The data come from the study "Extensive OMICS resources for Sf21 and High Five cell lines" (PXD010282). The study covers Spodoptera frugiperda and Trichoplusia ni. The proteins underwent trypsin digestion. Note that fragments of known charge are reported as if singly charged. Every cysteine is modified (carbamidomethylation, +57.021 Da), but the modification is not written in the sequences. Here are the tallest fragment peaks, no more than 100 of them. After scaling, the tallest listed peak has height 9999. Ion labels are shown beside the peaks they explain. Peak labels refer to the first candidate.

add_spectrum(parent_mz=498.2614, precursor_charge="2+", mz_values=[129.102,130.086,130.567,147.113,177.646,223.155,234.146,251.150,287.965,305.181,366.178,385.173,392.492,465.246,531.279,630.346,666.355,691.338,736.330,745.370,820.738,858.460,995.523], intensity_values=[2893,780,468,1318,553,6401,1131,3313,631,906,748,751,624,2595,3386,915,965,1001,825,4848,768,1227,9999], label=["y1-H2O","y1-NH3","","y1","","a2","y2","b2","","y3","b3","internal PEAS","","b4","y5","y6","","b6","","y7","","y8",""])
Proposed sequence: HIDVPEASK (high, 99%)
Modified residues: none; Calculated monoisotopic mass: 994.5084 Da; Error: -0.1 ppm; Share of listed intensity explained: 68%; Observed mass: 994.508 Da; Residues the ladder does not order: P5-E6